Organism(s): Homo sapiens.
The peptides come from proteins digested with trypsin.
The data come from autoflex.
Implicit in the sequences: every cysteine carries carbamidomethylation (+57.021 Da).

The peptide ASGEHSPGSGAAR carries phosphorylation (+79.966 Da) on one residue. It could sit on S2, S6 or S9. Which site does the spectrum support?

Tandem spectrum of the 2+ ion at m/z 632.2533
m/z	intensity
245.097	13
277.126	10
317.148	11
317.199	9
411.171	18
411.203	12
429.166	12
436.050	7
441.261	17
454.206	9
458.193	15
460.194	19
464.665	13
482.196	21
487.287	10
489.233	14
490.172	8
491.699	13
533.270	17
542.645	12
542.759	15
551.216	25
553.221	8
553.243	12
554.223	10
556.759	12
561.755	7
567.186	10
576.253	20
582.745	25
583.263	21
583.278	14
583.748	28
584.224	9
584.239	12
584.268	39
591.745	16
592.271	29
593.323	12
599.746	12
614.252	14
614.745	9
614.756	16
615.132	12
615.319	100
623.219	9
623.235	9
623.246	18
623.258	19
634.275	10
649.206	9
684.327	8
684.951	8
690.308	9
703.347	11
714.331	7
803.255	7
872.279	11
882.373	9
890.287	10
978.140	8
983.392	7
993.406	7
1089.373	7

S6, not S9, is consistent with y7 at 615.319 and b6 at 649.206. The site that agrees with y9(2+) at 460.194, b5 at 482.196 and y11(2+) at 553.221 is S6 and not S2. It sits on S6: ASGEHS[Phospho]PGSGAAR.

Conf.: very high, 98%
Peaks accounted for:
* 317.20 = y3
* 411.20 = y9-H3PO4(2+)
* 454.21 = a5
* 460.19 = y9(2+)
* 482.20 = b5
* 551.22 = b6-H3PO4
* 553.22 = y11(2+)
* 583.28 = prec-H3PO4(2+)
* 615.32 = y7
* 623.26 = prec-H2O(2+)
* 649.21 = b6
* 872.28 = b9-H2O
* 890.29 = b9